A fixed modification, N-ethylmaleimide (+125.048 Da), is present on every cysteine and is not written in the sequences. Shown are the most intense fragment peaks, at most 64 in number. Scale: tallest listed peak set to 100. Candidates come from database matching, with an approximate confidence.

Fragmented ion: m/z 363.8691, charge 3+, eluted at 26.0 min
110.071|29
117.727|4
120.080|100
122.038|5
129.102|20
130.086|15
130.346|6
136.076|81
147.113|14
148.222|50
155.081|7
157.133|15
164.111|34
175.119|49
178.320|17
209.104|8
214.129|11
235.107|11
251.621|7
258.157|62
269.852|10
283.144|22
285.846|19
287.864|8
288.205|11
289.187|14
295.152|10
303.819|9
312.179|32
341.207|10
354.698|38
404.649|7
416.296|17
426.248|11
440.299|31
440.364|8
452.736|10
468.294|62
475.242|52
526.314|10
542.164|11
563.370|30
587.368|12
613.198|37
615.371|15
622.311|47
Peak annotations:
120.080  imm. F
136.076  imm. Y
258.157  b2
468.294  b4
475.242  y3
175.119  y1
622.311  y4
312.179  y2
440.299  a4
110.071  imm. H
295.152  y2-NH3
Proposed peptide: RTPLFYHR
Assignment confidence: 99%
Chemical formula: C51H76N16O11 | Theoretical neutral mass: 1088.5879 Da | Explained intensity: 51% | Backbone bonds with an ion: 5 of 7 | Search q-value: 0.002 | Measured neutral mass: 1088.585 Da

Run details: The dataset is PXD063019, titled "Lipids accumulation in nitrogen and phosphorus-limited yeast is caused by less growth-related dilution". Species listed for the study: Yarrowia lipolytica and Rhodotorula toruloides. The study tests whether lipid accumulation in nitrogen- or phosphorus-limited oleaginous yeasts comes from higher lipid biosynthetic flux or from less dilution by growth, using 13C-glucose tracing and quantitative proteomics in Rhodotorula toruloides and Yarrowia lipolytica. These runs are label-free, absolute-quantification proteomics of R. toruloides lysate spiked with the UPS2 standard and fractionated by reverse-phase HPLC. Sample conditions: strain: IFO0880; material: cells; method: label-free data-dependent acquisition, Orbitrap Fusion Lumos. The protease here was trypsin. For these spectra the fragmentation method was HCD.